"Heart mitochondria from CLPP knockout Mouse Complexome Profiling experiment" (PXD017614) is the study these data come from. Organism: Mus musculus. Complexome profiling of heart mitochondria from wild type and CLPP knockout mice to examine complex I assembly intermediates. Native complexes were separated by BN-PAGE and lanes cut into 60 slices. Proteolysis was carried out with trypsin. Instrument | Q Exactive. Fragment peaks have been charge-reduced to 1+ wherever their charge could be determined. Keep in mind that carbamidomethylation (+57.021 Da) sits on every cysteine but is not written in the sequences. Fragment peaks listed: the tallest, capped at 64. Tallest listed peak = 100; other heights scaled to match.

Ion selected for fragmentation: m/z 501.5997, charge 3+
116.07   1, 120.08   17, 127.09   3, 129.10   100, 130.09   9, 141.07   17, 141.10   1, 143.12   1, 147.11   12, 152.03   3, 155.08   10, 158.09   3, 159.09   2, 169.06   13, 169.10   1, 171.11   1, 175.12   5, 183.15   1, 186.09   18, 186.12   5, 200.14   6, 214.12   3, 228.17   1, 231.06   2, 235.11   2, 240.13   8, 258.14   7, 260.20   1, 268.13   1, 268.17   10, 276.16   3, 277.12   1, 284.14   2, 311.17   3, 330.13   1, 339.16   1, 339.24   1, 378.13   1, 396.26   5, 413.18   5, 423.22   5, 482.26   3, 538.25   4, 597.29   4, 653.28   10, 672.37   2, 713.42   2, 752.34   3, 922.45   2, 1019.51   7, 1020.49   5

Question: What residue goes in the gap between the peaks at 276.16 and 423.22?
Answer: Between the peaks lies a gap of 147.06, matching phenylalanine (F), for which the residue mass is 147.07.

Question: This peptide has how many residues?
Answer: A total of 14 residues.

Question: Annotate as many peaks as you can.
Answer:
| m/z | ion |
|---|---|
| 147.11 | y1 +K |
| 276.16 | y2 +E |
| 423.22 | y3 +F |
| 538.25 | y4 +D |
| 653.28 | y5 +D |
| 752.34 | y6 +V |
| 922.45 | y8 +GL |
| 1019.51 | y9 +P |
| 186.09 | b2 +AN |
| 129.10 | y1-H2O |
| 130.09 | y1-NH3 |
| 258.14 | y2-H2O |
| 169.06 | b2-NH3 |
| 268.13 | b3-NH3 |
| 339.16 | b4-NH3 |
| 311.17 | b7-NH3++ |
| 158.09 | a2 |
| 268.17 | internal-PGL |
| 330.13 | internal-VDD |
| 378.13 | internal-DDF |
| 396.26 | internal-VAKP |
| 482.26 | internal-PGLVD |
| 597.29 | internal-PGLVDD |
| 120.08 | imm. F |

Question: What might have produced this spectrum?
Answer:
1. ANVAKPGLVDDFEK - 0.99

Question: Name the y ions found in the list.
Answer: y1, y2, y3, y4, y5, y6, y8 and y9.

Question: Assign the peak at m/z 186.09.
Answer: That's b2 at m/z 186.09, in other words the first 2 residues (AN), charge 1+.

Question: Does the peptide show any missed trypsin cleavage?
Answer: It has none.